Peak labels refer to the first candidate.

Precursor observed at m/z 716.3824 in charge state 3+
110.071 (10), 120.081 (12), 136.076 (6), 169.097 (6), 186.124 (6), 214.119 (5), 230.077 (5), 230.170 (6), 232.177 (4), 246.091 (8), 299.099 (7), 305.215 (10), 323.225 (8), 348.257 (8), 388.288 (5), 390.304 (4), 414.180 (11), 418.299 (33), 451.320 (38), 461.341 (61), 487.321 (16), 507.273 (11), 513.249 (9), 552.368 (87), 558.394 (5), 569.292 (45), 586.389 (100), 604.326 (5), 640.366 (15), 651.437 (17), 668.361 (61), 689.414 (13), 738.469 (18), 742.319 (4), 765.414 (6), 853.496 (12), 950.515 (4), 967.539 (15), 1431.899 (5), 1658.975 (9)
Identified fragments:
  169.097 internal-PA
  186.124 internal-NV-CO
  214.119 internal-NV
  230.077 internal-ND
  246.091 internal-MN
  305.215 tag ion
  390.304 a1
  414.180 internal-PAMN
  418.299 b1
  451.320 y1
  513.249 internal-PAMNV
  552.368 y2
  569.292 b2
  640.366 a3
  651.437 y3
  668.361 b3
  738.469 y4
  765.414 b4
  853.496 y5
  950.515 y6-NH3
  967.539 y6
Putative peptide: [TMTpro]-LC[Trioxidation]VPAMNVNDSVTK[TMTpro]
ID confidence: 90%
Mods: a TMTpro tag on the N-terminus, trioxidation on C2 and a TMTpro tag on K14; Molecular formula: C78[13C]14H157N19[15N]4O30S2; Error: -0.3 ppm; Share of listed intensity explained: 58%; Bond coverage: 10 of 13; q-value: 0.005; Neutral mass: 2146.125 Da; Stretches of unproven order: A5-V8

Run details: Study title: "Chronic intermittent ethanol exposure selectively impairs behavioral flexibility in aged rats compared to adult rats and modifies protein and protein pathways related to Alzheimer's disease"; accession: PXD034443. The sample was sourced from Rattus norvegicus. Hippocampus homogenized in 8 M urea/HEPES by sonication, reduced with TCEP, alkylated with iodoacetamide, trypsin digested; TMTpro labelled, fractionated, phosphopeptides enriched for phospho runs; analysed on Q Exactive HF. Sample conditions: material: hippocampus; time: aged (70 weeks old at start); tmt mix: ethanol gavage and water gavage rats; fraction: 4. Digest: trypsin. Analysis was carried out on Q Exactive HF.